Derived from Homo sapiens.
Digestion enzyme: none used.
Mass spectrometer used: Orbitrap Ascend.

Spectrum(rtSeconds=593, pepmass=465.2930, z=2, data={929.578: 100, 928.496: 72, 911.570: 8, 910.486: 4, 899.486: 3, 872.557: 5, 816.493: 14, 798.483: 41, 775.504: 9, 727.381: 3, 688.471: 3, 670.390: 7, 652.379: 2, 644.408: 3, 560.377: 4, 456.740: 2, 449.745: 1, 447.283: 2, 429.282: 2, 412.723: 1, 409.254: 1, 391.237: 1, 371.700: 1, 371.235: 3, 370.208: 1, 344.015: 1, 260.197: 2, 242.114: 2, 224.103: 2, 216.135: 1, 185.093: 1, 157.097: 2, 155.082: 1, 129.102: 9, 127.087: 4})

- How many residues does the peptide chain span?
  It contains 9 residues.

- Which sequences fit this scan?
  * GPSKKTAKL: 0.99

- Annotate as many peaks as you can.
  127.087: a2 | 155.082: b2 | 224.103: b3-H2O | 242.114: b3 | 260.197: y2 | 370.208: b4 | 429.282: int. KKTA | 560.377: y5 | 652.379: b7-H2O | 670.390: b7 | 688.471: y6 | 775.504: y7 | 798.483: b8 | 872.557: y8 | 929.578: prec

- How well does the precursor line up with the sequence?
  Taking 465.2926 as the calculated m/z, the error equals +0.9 ppm.